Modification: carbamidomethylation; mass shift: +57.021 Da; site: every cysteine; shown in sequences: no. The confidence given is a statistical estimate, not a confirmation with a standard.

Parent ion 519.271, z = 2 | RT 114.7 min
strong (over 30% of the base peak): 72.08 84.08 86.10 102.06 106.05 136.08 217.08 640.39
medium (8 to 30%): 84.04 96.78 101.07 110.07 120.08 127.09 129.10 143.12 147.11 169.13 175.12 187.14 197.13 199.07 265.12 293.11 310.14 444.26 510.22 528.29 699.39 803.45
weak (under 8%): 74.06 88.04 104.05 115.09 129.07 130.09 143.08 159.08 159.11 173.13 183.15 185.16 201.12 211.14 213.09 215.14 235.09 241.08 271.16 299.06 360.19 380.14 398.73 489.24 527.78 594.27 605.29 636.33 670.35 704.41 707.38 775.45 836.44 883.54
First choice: KAMLPVYES
How sure: confident, 98%
Modifications: none; Monoisotopic mass: 1036.5263 Da; Matched intensity: 64%; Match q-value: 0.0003; Neutral mass: 1036.527 Da; Cleavage: one end was not made by the enzyme; Order taken from the database: K1-L4
Matched peaks: L/I immonium 86.10, Y immonium 136.08, V immonium 72.08, b6 640.39, y2-H2O 217.08, E immonium 102.06, y1 106.05, K-NH3 immonium 84.08, YE internal 293.11, b7 803.45, E-H2O immonium 84.04, b4 444.26, PV internal 197.13, PV-CO internal 169.13, YE-CO internal 265.12, PVY internal 360.19, y2 235.09, y3-H2O 380.14, PVYE internal 489.24, y1-H2O 88.04, y5 594.27, LP-CO internal 183.15, a7 775.45, M immonium 104.05, b5(2+) 271.16, LP internal 211.14

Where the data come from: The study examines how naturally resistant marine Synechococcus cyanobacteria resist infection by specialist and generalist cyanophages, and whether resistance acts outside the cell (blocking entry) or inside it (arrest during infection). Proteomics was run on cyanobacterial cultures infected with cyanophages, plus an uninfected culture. Sample details: organism: Synechococcus; treatment: cyanophage infection. Cleavage enzyme: trypsin. Spectra were acquired by HCD fragmentation; the instrument was Q Exactive.